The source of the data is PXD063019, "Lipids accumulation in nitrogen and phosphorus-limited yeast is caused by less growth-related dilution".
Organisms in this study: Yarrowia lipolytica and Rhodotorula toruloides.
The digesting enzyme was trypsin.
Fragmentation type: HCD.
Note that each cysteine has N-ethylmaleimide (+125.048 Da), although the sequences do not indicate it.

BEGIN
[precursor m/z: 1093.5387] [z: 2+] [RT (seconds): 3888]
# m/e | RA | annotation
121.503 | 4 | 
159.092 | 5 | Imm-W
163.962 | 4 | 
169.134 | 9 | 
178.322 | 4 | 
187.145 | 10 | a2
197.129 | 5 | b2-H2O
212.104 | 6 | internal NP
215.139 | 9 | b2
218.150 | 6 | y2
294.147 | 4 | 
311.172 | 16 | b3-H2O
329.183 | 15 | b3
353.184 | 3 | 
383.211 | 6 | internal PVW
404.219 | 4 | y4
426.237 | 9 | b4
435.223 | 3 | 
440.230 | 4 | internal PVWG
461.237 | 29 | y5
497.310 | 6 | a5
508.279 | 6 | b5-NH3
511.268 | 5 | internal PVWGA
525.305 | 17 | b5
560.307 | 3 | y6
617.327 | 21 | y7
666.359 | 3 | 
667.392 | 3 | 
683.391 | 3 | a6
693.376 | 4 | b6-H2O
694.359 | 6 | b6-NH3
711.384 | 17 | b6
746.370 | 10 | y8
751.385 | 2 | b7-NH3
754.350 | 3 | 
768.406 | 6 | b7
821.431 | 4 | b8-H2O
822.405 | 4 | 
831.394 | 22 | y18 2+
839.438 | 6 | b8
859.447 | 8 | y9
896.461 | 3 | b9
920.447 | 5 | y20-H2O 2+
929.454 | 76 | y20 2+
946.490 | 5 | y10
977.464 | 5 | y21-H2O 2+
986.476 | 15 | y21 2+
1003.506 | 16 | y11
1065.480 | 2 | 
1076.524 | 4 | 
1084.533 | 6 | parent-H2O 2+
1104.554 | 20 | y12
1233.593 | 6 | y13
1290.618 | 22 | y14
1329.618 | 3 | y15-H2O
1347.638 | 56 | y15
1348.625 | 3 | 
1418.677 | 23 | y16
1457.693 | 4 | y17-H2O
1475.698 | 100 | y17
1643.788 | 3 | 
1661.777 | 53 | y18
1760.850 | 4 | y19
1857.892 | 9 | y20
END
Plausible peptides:
  TLNPVWGAGGETGSLEGVGGEAK (very high, 99%)
Modifications: none | Elemental formula: C94H148N26O34 | Theoretical neutral mass: 2185.0651 Da | Error: -1.0 ppm | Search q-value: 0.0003 | Protein match: Phosphatidylserine decarboxylase proenzyme 2 (PSD2, A0A061BDH0) | Taxon: Rhodotorula toruloides | Observed mass: 2185.063 Da | Order taken from the database: T1-L2, G20-E21, A22-K23